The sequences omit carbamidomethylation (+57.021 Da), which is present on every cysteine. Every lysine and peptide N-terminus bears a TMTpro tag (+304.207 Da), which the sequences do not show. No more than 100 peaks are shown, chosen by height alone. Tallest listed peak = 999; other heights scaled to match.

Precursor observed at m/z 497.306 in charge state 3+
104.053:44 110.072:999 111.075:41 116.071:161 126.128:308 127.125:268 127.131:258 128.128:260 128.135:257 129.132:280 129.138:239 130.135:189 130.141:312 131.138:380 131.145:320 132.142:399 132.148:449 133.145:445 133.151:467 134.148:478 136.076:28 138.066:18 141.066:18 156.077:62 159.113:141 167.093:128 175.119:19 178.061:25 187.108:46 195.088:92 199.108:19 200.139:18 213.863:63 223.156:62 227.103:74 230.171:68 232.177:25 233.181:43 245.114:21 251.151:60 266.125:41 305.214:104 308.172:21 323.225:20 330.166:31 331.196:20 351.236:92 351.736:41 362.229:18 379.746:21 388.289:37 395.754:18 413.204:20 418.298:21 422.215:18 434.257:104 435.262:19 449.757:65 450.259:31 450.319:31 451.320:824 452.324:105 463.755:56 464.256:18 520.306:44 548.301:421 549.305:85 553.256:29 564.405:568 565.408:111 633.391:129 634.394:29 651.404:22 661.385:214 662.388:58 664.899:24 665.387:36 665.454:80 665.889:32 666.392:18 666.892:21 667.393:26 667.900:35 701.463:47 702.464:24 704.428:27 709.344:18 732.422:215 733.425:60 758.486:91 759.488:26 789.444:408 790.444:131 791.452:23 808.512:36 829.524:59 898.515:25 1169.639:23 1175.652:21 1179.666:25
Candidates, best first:
- ENIAGHLK | confident
Modified residues: only the fixed ones | Molecular formula: C54[13C]14H114N14[15N]4O18 | Explained intensity: 86% | Backbone bonds with an ion: 7 of 7 | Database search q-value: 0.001 | Cleavage: one end was not made by the enzyme | Order not fixed by the main ion series: none
Labelled peaks:
- H immonium, 110.072
- H immonium 13C, 111.075
- reporter ion, 126.128
- reporter ion, 127.125
- reporter ion, 127.131
- reporter ion, 128.128
- reporter ion, 128.135
- reporter ion, 129.132
- reporter ion, 129.138
- reporter ion, 130.135
- reporter ion, 130.141
- reporter ion, 131.138
- reporter ion, 131.145
- reporter ion, 132.142
- reporter ion, 132.148
- reporter ion, 133.145
- reporter ion, 133.151
- reporter ion, 134.148
- GH-28 internal, 167.093
- GH internal, 195.088
- HL-28 internal, 223.156
- HL internal, 251.151
- AGH internal, 266.125
- intact tag, 305.214
- GHL internal, 308.172
- y3^2+, 351.236
- y3^2+ 13C, 351.736
- y4^2+, 379.746
- b1, 434.257
- b1 13C, 435.262
- y1, 451.320
- y1 13C, 452.324
- b6^2+, 463.755
- b6^2+ 13C, 464.256
- b2, 548.301
- b2 13C, 549.305
- y2, 564.405
- y2 13C, 565.408
- a3, 633.391
- a3 13C, 634.394
- b3, 661.385
- b3 13C, 662.388
- y3, 701.463
- y3 13C, 702.464
- a4, 704.428
- b4, 732.422
- b4 13C, 733.425
- y4, 758.486
- y4 13C, 759.488
- b5, 789.444
- b5 13C, 790.444
- b5 13C2, 791.452
- y5, 829.524

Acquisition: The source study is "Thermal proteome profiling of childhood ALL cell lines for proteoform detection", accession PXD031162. The sample was sourced from Homo sapiens. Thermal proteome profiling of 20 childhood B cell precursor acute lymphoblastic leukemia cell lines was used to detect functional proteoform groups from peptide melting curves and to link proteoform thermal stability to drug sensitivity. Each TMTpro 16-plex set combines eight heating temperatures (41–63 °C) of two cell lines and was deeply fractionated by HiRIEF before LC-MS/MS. Experimental condition: material: cells; health: childhood B cell precursor acute lymphoblastic leukemia; extract: soluble protein after heat treatment; fraction: 55. Cleaved with trypsin. Instrument: Q Exactive HF; fragmentation: HCD.